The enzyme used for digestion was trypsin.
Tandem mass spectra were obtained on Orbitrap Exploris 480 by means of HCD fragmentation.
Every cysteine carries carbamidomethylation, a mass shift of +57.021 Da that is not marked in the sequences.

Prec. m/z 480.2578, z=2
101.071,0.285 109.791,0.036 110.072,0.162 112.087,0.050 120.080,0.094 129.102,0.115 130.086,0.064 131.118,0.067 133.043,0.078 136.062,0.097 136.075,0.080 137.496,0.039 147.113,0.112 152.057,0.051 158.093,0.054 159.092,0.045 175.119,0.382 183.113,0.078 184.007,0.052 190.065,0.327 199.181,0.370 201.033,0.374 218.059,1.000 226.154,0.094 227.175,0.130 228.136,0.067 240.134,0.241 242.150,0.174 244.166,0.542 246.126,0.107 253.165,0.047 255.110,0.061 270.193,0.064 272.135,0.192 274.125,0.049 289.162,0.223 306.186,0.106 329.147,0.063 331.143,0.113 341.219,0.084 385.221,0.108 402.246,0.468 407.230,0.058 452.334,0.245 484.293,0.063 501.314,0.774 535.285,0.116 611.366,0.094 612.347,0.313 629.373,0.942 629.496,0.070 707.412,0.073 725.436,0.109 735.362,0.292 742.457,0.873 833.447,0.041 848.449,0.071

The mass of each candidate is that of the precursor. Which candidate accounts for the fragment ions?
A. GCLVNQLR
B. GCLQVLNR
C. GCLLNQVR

B, peptide GCLQVLNR.

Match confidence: 99%
Fragment assignments: {"175.119": "y1", "289.162": "y2", "402.246": "y3", "501.314": "y4", "629.373": "y5", "742.457": "y6", "218.059": "b2", "331.143": "b3", "158.093": "y1-17", "272.135": "y2-17", "385.221": "y3-17", "612.347": "y5-17", "725.436": "y6-17", "190.065": "a2", "228.136": "internal QV", "242.150": "internal LQ", "341.219": "internal LQV", "101.071": "imm. Q", "112.087": "imm. R-17", "133.043": "imm. C(cam)"}